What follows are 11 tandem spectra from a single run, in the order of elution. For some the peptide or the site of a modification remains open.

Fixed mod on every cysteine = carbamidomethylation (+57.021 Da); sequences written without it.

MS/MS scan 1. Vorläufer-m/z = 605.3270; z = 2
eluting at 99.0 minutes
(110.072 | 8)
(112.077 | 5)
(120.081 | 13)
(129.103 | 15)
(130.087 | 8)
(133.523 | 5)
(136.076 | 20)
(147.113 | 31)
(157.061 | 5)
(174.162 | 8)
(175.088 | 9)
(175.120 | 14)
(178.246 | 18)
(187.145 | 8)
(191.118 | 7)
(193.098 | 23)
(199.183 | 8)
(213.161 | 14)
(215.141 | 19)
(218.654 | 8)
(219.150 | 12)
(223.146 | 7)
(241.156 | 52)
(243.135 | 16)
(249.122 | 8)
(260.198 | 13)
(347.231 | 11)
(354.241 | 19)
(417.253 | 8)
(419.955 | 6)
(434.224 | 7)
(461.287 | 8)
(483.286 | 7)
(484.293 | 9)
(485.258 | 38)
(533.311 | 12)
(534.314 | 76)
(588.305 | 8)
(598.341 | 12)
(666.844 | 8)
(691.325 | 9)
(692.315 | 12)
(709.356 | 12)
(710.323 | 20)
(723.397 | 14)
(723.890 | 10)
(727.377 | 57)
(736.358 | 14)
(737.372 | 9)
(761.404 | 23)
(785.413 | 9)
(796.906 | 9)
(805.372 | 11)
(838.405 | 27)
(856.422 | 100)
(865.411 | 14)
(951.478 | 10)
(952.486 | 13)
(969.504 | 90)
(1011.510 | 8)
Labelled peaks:
  147.113 y1 +K
  260.198 y2 +I
  347.231 y3 +S
  484.293 y4 +H
  598.341 y5 +N
  727.377 y6 +E
  856.422 y7 +E
  969.504 y8 +L
  485.258 y8^2+
  241.156 b2 +(fo)-LV
  354.241 b3 +L
  483.286 b4 +E
  129.103 y1-H2O
  130.087 y1-NH3
  838.405 y7-H2O
  952.486 y8-NH3
  223.146 b2-H2O
  213.161 a2
  215.141 internal LE-CO
  243.135 internal LE
  110.072 imm H
Proposed peptides:
  (fo)-LVLEENHSIK - fairly confident
Modifications: formylation on the N-terminus
Elemental formula: C53H88N14O18
Mass error: -0.5 ppm
Residues the ladder does not order: L1-V2

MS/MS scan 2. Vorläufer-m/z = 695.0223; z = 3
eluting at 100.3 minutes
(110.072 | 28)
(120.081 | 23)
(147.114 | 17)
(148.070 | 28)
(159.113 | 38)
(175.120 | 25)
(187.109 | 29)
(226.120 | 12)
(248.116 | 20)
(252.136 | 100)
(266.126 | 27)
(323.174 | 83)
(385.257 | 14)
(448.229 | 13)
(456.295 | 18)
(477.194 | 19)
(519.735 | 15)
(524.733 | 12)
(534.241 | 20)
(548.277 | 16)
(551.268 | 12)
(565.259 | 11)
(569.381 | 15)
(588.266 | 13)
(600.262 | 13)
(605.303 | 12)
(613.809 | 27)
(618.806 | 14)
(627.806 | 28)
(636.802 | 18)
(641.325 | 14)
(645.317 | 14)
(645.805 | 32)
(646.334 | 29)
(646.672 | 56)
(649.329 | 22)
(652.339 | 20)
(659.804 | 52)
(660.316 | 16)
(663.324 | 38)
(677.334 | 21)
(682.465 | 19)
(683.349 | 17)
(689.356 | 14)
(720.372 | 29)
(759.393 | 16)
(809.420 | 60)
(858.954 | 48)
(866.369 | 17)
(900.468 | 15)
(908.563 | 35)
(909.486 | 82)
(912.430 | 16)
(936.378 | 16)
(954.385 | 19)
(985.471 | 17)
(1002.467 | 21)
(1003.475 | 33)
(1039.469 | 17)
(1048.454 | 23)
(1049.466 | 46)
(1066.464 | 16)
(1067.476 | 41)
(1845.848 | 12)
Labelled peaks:
  175.120 y1 +R
  385.257 y3 +PL
  456.295 y4 +A
  569.381 y5 +L
  682.465 y6 +L
  908.563 y8 +PE
  809.420 y14^2+
  858.954 y15^2+ +V
  909.486 y16^2+ +T
  652.339 y17^3+ +H
  266.126 b3 +GAH
  900.468 y16-H2O^2+
  248.116 b3-H2O
  448.229 b5-H2O
  689.356 precursor-NH3^3+
  110.072 imm H
Proposed peptides:
  GAHTVTTQNNEPELLAPLR + a sodium ion in place of a proton (+21.982 Da) (site open) - fairly confident

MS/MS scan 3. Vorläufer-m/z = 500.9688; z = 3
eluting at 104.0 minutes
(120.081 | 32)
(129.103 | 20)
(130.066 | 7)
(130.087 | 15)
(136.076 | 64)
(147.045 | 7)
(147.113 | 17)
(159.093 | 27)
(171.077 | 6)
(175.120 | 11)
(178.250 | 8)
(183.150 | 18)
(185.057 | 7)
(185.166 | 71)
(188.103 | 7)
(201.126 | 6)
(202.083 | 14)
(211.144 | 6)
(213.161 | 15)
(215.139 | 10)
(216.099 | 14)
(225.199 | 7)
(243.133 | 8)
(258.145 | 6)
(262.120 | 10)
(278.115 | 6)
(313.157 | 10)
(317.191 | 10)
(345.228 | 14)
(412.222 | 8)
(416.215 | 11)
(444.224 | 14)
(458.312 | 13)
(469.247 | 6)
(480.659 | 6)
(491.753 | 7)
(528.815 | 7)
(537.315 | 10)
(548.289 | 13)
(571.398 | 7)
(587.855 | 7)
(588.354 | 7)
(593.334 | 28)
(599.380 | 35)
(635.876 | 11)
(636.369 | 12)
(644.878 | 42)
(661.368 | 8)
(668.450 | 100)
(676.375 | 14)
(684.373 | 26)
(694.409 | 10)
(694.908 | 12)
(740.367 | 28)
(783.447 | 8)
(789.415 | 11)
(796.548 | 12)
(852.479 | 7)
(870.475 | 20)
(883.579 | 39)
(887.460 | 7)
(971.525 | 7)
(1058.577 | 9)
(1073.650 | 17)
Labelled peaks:
  175.120 y1 +R
  345.228 y3 +IG
  458.312 y4 +I
  571.398 y5 +I
  668.450 y6 +P
  796.548 y7 +K
  883.579 y8 +S
  1073.650 y9 +W(kyn)
  587.855 y10^2+ +T
  644.878 y11^2+ +N
  694.409 y12^2+ +V
  213.161 b2 +LV
  528.815 y9-NH3^2+
  635.876 y11-H2O^2+
  636.369 y11-NH3^2+
  185.166 a2
  183.150 internal PI-CO
  188.103 internal NT-CO
  211.144 internal PI
  216.099 internal NT
  278.115 internal W(kyn)S
  159.093 imm W
  588.354 y10^2+ M+1
  694.908 y12^2+ M+1
Proposed peptides:
  LVNTW(kyn)SKPIIIGR - fairly confident
Modifications: oxidation to kynurenine on W5
Elemental formula: C69H117N19O18
Mass error: +1.4 ppm
Residues the ladder does not order: I11-G12

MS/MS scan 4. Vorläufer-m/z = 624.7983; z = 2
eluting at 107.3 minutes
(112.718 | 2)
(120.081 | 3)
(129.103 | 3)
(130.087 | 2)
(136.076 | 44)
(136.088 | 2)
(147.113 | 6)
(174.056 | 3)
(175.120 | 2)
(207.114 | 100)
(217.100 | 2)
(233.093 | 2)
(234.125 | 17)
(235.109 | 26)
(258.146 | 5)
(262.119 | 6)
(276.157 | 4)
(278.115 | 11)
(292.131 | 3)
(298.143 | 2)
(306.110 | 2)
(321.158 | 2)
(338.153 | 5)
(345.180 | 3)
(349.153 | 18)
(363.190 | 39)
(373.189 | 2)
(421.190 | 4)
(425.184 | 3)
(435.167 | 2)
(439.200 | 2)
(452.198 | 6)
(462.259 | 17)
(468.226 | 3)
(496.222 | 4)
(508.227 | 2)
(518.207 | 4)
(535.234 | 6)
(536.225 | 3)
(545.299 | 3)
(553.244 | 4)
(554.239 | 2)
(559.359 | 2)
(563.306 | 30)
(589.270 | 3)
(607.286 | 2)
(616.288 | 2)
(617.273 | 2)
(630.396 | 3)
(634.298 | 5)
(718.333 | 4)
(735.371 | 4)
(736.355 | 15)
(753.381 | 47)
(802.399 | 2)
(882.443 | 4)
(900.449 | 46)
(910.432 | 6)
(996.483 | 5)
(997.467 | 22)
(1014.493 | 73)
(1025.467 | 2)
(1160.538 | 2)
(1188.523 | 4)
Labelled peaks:
  147.113 y1 +K
  276.157 y2 +E
  363.190 y3 +S
  462.259 y4 +V
  563.306 y5 +T
  753.381 y6 +W(kyn)
  900.449 y7 +F
  1014.493 y8 +N
  235.109 b2 +AY
  349.153 b3 +N
  496.222 b4 +F
  129.103 y1-H2O
  130.087 y1-NH3
  258.146 y2-H2O
  345.180 y3-H2O
  545.299 y5-H2O
  735.371 y6-H2O
  736.355 y6-NH3
  882.443 y7-H2O
  996.483 y8-H2O
  997.467 y8-NH3
  1160.538 y9-NH3
  217.100 b2-H2O
  207.114 a2
  321.158 a3
  468.226 a4
  616.288 precursor-NH3^2+
  234.125 internal NF-CO
  262.119 internal NF
  278.115 internal YN
  292.131 internal W(kyn)T
  338.153 internal FW(kyn)
  421.190 internal FW(kyn)T-H2O
  425.184 internal YNF
  439.200 internal FW(kyn)T
  452.198 internal NFW(kyn)
  553.244 internal NFW(kyn)T
  120.081 imm F
  136.076 imm Y
Proposed peptides:
  AYNFW(kyn)TVSEK - fairly confident
Modifications: oxidation to kynurenine on W5
Elemental formula: C58H81N13O18
Mass error: -0.2 ppm
Residues the ladder does not order: A1-Y2

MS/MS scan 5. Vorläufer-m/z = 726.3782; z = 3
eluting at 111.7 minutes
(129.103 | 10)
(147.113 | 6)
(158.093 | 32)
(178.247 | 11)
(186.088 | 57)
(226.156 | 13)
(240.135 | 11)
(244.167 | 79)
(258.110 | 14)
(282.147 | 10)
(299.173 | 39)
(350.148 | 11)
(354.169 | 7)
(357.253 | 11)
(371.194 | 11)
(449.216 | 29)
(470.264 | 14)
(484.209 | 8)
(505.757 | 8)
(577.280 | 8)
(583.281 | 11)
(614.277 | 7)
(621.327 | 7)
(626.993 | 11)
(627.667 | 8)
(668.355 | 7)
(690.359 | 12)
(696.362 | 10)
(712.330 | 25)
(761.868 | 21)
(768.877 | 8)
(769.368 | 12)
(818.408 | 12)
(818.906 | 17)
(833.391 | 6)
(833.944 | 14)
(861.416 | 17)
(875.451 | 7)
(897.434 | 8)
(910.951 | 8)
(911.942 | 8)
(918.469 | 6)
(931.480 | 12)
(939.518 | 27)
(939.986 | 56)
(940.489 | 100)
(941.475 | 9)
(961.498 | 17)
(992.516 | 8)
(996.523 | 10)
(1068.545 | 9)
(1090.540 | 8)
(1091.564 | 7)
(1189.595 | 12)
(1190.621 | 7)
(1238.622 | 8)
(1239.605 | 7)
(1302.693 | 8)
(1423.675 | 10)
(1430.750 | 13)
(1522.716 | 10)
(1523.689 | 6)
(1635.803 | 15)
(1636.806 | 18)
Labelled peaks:
  147.113 y1 +K
  244.167 y2 +P
  357.253 y3 +L
  939.518 y8
  470.264 y8^2+
  1090.540 y9 +E(na)
  1189.595 y10 +V
  1302.693 y11 +I
  1430.750 y12 +Q
  833.944 y14^2+ +HV
  939.986 y16^2+ +PD
  626.993 y16^3+
  996.523 y17^2+ +L
  186.088 b2 +NA
  299.173 b3 +L
  875.451 b8
  1238.622 b11 +IVE(na)
  861.416 b15^2+
  910.951 b16^2+ +V
  129.103 y1-H2O
  226.156 y2-H2O
  931.480 y16-NH3^2+
  282.147 b3-NH3
  158.093 a2
  258.110 internal QE
  350.148 internal PDH
  449.216 internal PDHV
  484.209 internal PQEE
  690.359 internal PDHVQI
  696.362 internal PQEEVL
  940.489 y16^2+ M+1
Proposed peptides:
  NALPDHVQIVEPQEEVLPK with a sodium ion in place of a proton (+21.982 Da) (unlocalised) - fairly confident

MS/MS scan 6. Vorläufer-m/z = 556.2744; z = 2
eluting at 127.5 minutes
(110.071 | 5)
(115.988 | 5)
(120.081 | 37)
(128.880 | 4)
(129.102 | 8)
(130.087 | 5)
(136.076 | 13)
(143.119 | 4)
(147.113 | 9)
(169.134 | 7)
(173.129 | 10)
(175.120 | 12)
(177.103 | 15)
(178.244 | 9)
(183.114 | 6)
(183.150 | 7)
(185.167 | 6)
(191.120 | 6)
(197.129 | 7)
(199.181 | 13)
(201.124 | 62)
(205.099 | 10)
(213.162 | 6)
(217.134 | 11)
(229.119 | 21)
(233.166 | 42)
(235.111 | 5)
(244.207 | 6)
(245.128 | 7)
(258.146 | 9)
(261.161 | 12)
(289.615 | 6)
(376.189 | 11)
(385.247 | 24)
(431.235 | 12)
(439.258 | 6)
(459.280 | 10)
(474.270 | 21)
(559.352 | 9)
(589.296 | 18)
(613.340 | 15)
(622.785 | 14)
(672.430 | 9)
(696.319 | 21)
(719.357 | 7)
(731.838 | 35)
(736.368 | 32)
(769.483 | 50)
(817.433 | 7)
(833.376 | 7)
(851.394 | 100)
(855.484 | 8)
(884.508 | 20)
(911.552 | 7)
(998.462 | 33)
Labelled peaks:
  175.120 y1 +R
  474.270 y4 +GLE
  589.296 y5 +N(deam)
  736.368 y6 +F
  851.394 y7 +D
  998.462 y8 +F
  261.161 b2 +LF
  376.189 b3 +D
  833.376 y7-H2O
  233.166 a2
  120.081 imm F
Proposed peptides:
  LFDFN(deam)GLER - confident
Modifications: deamidation on N5
Elemental formula: C51H74N12O16
Mass error: -0.3 ppm
Residues the ladder does not order: G6-E8

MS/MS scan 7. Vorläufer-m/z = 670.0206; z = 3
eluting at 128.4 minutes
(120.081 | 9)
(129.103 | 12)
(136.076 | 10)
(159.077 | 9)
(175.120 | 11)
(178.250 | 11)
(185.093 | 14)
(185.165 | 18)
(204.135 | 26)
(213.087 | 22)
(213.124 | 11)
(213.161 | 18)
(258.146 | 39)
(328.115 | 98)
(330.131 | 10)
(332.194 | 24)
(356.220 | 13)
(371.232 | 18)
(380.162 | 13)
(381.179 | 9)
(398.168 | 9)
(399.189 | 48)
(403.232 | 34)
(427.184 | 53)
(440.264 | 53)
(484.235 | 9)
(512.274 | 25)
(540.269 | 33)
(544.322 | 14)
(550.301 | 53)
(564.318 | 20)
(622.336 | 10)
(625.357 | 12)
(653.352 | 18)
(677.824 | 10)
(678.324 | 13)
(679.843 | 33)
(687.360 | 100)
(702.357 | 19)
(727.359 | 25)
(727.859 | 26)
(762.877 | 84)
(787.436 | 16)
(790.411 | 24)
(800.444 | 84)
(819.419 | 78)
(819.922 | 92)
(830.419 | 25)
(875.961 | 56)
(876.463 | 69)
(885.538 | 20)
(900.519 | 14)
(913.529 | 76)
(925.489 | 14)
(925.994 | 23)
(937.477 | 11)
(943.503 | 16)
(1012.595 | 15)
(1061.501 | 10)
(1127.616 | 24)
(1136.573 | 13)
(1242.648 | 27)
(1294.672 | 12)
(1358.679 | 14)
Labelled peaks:
  175.120 y1 +R
  544.322 y5
  677.824 y12^2+
  727.359 y13^2+ +V
  762.877 y14^2+ +A
  819.419 y15^2+ +I
  875.961 y16^2+ +L
  925.489 y17^2+ +V
  159.077 b2 +SA
  258.146 b3 +V
  371.232 b4 +L
  398.168 internal GPNE
  136.076 imm Y
  678.324 y12^2+ M+1
  727.859 y13^2+ M+1
  819.922 y15^2+ M+1
  876.463 y16^2+ M+1
  925.994 y17^2+ M+1
Proposed peptides:
  SAVLIAVYEGPNEVAAQVR with a sodium ion in place of a proton (+21.982 Da); the site is not settled - tentative

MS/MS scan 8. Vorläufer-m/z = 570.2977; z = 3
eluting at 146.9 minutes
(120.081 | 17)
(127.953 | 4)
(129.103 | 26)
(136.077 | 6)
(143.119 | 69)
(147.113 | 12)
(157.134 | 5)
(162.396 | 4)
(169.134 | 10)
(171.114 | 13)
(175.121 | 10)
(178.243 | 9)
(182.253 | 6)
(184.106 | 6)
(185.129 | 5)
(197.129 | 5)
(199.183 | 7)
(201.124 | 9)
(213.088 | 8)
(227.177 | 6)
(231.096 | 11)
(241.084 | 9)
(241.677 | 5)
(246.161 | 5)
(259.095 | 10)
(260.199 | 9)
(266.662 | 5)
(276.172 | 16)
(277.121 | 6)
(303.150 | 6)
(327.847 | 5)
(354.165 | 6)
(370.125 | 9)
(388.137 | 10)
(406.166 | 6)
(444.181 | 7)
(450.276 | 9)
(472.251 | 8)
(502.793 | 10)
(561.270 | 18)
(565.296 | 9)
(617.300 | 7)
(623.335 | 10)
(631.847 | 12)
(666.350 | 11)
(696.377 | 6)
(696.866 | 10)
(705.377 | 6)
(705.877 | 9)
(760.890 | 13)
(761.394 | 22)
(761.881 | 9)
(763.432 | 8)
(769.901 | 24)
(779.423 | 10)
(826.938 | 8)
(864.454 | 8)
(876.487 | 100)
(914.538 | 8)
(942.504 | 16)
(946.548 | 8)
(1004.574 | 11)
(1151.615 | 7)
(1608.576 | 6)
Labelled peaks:
  147.113 y1 +K
  260.199 y2 +L
  450.276 y3 +W(kyn)
  565.296 y4 +D
  666.350 y5 +T
  779.423 y6 +L
  876.487 y7 +P
  1004.574 y8 +K
  502.793 y8^2+
  705.377 y11^2+ +EEF
  769.901 y12^2+ +E
  171.114 b2 +GL
  129.103 y1-H2O
  631.847 y10-H2O^2+
  696.377 y11-H2O^2+
  696.866 y11-NH3^2+
  760.890 y12-H2O^2+
  761.394 y12-NH3^2+
  143.119 a2
  231.096 internal EE-CO
  241.084 internal EE-H2O
  259.095 internal EE
  276.172 internal FK
  277.121 internal EF
  370.125 internal EEE-H2O
  388.137 internal EEE
  406.166 internal EEF
  617.300 internal PLTDW(kyn)
  120.081 imm F
  705.877 y11^2+ M+1
Proposed peptides:
  GLEEEFKPLTDW(kyn)LK - fairly confident
Modifications: oxidation to kynurenine on W12
Elemental formula: C79H121N17O25
Mass error: -0.4 ppm
Residues the ladder does not order: G1-L2, E4-F6

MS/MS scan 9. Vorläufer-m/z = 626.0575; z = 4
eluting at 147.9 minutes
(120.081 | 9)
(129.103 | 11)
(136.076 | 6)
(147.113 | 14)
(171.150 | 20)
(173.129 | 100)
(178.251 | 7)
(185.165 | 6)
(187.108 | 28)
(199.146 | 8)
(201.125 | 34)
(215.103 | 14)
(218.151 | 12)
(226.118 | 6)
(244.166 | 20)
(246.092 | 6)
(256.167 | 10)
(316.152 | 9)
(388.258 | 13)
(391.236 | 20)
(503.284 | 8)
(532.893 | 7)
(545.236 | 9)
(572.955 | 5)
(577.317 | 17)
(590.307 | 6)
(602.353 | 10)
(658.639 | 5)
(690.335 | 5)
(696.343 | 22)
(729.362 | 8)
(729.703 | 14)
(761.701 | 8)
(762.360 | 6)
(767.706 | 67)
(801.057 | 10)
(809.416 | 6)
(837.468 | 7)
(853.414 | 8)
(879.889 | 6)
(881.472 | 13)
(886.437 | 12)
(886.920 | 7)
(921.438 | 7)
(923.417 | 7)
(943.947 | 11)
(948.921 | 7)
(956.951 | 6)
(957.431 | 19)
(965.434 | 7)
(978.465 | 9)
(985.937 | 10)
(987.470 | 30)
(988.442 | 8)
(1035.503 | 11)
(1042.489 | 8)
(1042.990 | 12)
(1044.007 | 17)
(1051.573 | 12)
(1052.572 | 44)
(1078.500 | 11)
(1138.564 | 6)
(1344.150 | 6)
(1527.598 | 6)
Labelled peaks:
  147.113 y1 +K
  218.151 y2 +A
  388.258 y4 +GL
  503.284 y5 +D
  602.353 y6 +V
  943.947 y19^2+
  987.470 y20^2+ +S
  1044.007 y21^2+ +I
  201.125 b2 +TV
  316.152 b3 +D
  129.103 y1-H2O
  1052.572 y11-H2O
  978.465 y20-H2O^2+
  1035.503 y21-NH3^2+
  173.129 a2
  120.081 imm F
Proposed peptides:
  TVDVISDTGTSFLGGPQSVVDGLAK with a calcium ion in place of two protons (+37.947 Da) (unlocalised) - tentative

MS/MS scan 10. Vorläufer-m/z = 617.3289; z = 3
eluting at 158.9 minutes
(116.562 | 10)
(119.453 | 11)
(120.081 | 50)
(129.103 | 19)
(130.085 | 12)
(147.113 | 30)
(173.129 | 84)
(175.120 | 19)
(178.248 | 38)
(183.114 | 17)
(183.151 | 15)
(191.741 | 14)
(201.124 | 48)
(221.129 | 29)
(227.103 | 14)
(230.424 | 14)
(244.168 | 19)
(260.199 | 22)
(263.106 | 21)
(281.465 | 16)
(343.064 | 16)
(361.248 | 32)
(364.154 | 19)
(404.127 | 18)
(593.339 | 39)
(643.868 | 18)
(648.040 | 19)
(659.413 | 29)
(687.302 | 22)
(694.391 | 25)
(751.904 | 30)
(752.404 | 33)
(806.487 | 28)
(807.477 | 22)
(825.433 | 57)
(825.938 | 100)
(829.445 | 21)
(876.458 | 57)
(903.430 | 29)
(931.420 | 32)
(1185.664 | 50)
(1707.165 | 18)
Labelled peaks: nothing assigned
Proposed peptides: none found

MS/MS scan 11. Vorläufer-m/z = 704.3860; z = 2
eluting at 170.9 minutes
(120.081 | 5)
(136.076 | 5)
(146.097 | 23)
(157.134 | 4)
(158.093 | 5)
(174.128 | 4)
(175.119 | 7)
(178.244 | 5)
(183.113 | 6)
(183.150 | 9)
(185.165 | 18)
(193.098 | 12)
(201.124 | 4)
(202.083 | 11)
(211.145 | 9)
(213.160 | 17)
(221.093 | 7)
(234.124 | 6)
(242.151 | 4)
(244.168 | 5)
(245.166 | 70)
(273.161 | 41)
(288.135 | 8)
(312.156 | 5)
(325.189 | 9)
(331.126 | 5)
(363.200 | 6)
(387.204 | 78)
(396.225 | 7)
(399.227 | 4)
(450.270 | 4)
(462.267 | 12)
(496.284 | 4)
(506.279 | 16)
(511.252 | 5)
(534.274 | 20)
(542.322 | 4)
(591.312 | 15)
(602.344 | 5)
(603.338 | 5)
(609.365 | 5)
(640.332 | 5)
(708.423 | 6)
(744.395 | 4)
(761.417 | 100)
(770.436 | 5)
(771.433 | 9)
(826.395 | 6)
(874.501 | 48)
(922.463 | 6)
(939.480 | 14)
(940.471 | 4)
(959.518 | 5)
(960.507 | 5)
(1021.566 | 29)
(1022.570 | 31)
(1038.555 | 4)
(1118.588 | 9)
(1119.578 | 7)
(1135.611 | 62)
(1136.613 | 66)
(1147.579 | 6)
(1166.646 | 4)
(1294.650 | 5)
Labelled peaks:
  175.119 y1 +R
  363.200 y3 +ST
  462.267 y4 +V
  591.312 y5 +E
  761.417 y7 +GL
  874.501 y8 +L
  1021.566 y9 +F
  1135.611 y10 +N
  273.161 b2 +(+26)-VF
  387.204 b3 +N
  534.274 b4 +F
  158.093 y1-NH3
  744.395 y7-NH3
  1118.588 y10-NH3
  245.166 a2
  506.279 a4
  399.227 internal GLEV
  120.081 imm F
  1022.570 y9 M+1
  1136.613 y10 M+1
Proposed peptides:
  (+26)-VFNFLGLEVSTR - leaning

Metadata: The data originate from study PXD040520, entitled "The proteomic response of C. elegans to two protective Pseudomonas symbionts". The sample under study is from Caenorhabditis elegans. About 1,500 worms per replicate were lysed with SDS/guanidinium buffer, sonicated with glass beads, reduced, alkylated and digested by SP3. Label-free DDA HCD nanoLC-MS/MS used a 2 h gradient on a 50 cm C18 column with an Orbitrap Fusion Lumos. The sample: material: whole body; genotype: wild type; treatment: Pseudomonas lurida MYb11; time: 12 h post L4 (young adult); medium: peptone-free medium plates. Cleaved with trypsin. The fragmentation method was HCD, and the measurements were made on Orbitrap Fusion Lumos.